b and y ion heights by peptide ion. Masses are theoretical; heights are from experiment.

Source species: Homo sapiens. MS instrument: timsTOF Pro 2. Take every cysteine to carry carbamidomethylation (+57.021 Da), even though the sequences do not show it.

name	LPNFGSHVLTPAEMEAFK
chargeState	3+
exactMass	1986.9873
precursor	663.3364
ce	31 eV
[365.218 228] y3
[377.188 847] b7²⁺
[426.722 956] b8²⁺
[461.721 619] y8²⁺
[472.255 348] b4
[483.264 239] b9²⁺
[494.261 532] y4
[512.244 510] y9²⁺
[533.788 500] b10²⁺
[616.309 261] b6
[617.833 119] b12²⁺
[625.301 109] y5
[747.874 141] b14²⁺
[753.368 261] b7
[754.344 315] y6
[825.381 391] y7
[832.411 271] y15²⁺
[852.436 250] b8
[889.433 239] y16²⁺
[922.434 999] y8
[937.959 109] y17²⁺
[965.520 304] b9
[1023.482 271] y9
[1136.566 510] y10
[1235.634 250] y11
[1372.693 109] y12

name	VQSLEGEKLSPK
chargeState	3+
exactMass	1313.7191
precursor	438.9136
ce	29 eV
[244.166 736] y2
[315.166 597] b3
[331.198 999] y3
[444.282 624] y4
[544.303 805] y10²⁺
[557.293 319] b5
[572.377 458] y5
[701.419 430] y6
[758.441 694] y7
[887.483 666] y8
[1087.599 555] y10

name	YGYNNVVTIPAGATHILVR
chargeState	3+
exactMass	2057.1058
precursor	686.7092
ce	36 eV
[274.187 331] y2
[369.735 412] y6²⁺
[384.155 398] b3
[387.271 67] y3
[433.764 149] y8²⁺
[469.283 310] y9²⁺
[498.198 182] b4
[500.355 230] y4
[517.809 999] y10²⁺
[574.351 446] y11²⁺
[612.241 67] b5
[624.875 324] y12²⁺
[637.414 257] y5
[711.310 216] b6
[723.943 74] y14²⁺
[738.462 331] y6
[780.965 95] y15²⁺
[810.378 169] b7
[866.521 209] y8
[937.558 290] y9
[1034.611 904] y10
[1147.695 317] y11
[1248.742 169] y12
[1347.811 182] y13
[1446.879 196] y14

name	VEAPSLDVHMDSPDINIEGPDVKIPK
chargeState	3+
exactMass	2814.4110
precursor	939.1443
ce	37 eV
[229.118 682] b2
[244.166 214] y2
[300.155 452] b3
[357.250 87] y3
[427.261 999] y8²⁺
[484.240 79] b5
[491.782 325] y9²⁺
[584.413 87] y5
[597.324 174] b6
[605.346 214] y11²⁺
[712.351 79] b7
[747.332 214] b14²⁺
[767.927 159] y14²⁺
[796.493 95] y7
[811.420 222] b8
[811.443 523] y15²⁺
[853.514 468] y8
[860.896 428] b16²⁺
[948.479 333] b9
[982.557 182] y9
[1003.007 389] y18²⁺
[1079.519 214] b10
[1095.641 79] y10
[1110.054 222] y20²⁺
[1194.546 198] b11
[1209.684 166] y11
[1210.112 87] y22²⁺
[1258.639 309] y23²⁺
[1286.634 468] b24²⁺
[1294.157 317] y24²⁺
[1493.658 182] b14

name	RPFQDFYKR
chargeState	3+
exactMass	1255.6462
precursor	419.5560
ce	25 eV
[254.161 645] b2
[303.214 316] y2
[401.230 594] b3
[466.277 670] y3
[502.253 999] y7²⁺
[529.288 468] b4
[613.346 379] y4
[644.315 190] b5
[728.373 430] y5
[856.431 619] y6

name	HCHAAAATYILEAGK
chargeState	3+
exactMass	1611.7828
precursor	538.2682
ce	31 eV
[204.134 564] y2
[253.600 564] b4²⁺
[275.171 314] y3
[289.119 574] b5²⁺
[324.637 416] b6²⁺
[404.214 999] y4
[410.680 694] b8²⁺
[435.156 546] b3
[492.211 481] b9²⁺
[506.193 453] b4
[517.298 481] y5
[577.230 111] b5
[630.382 833] y6
[648.267 490] b6
[719.304 268] b7
[793.445 601] y7

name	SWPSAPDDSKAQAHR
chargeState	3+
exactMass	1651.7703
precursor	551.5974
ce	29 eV
[274.119 131] b2
[312.178 278] y2
[383.215 255] y3
[399.222 380] y7²⁺
[511.274 244] y4
[514.249 142] y9²⁺
[562.776 937] y10²⁺
[582.311 999] y5
[598.294 329] y11²⁺
[641.810 210] y12²⁺
[671.307 57] b13²⁺
[690.337 176] y13²⁺
[710.406 165] y6
[797.438 414] y7
[912.465 57] y8
[1027.492 267] y9
[1124.544 431] y10
[1195.581 57] y11
[1282.613 68] y12

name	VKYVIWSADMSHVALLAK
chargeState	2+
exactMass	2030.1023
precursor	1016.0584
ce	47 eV
[331.234 999] y3
[391.234 698] b3
[515.355 886] y5
[603.386 509] b5
[838.515 792] y8
[1155.619 434] y11
[1242.651 490] y12
[1417.693 434] b12
[1428.730 942] y13
[1516.762 434] b13
[1541.814 283] y14

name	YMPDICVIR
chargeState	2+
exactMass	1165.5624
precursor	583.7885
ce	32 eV
[288.203 254] y2
[387.271 650] y3
[547.302 895] y4
[660.386 999] y5
[775.413 679] y6
[872.466 688] y7
[1003.506 226] y8

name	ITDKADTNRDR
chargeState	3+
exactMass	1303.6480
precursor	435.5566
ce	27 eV
[290.146 637] y2
[331.172 999] y5²⁺
[388.686 753] y6²⁺
[424.204 579] y7²⁺
[488.252 680] y8²⁺
[545.765 666] y9²⁺
[565.775 608] b10²⁺
[596.289 825] y10²⁺
[661.338 145] y5